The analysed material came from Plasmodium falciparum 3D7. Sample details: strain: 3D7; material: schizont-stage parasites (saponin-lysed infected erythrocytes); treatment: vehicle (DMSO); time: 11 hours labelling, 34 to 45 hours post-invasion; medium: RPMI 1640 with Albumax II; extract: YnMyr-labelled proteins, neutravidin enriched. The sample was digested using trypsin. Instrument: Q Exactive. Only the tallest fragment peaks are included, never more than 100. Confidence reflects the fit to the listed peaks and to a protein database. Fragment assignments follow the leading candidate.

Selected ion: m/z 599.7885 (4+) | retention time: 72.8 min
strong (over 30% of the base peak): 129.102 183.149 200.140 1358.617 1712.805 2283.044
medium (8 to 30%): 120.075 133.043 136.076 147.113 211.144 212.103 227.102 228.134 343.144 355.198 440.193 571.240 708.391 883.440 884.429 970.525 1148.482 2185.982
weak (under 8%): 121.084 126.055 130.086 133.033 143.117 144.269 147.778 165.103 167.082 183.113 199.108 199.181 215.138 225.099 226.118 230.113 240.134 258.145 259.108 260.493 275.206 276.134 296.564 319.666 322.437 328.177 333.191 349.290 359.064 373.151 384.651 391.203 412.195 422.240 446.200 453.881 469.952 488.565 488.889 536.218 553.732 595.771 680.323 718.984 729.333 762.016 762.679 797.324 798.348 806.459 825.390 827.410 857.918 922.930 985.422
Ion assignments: y1 +K 147.113 | y2 +K 275.206 | y6 825.390 | y7 +C(+57.02) 985.422 | y8 +Y 1148.482 | y10 +PI 1358.617 | y13 +PEK 1712.805 | y17 2185.982 | y17^3+ 729.333 | y18 +P 2283.044 | b2 +IP 211.144 | b4 +PN 422.240 | y1-H2O 129.102 | y1-NH3 130.086 | a2 183.149 | internal PE-CO 199.108 | internal PN 212.103 | internal PE 227.102 | internal EK-H2O 240.134 | internal EK 258.145 | internal PNM 343.144 | internal PEK 355.198 | internal PPNM 440.193 | imm. C(cam) 133.043 | imm. Y 136.076
First choice: IPPNMMPEKPIYC(+57.02)FC(+57.02)ENKK, 0.99
Modified residues: carbamidomethylation on C13 and carbamidomethylation on C15
Molecular formula: C106H166N26O29S4
Calculated mass: 2395.1197 Da
Explained intensity: 62%
Source protein: Merozoite surface protein P12 (PF12, C6KSX0)
Protein positions: 124-142
Species: Plasmodium falciparum
Measured neutral mass: 2395.125 Da
Order not fixed by the main ion series: P3-N4, P7-K9, P10-I11, F14-N17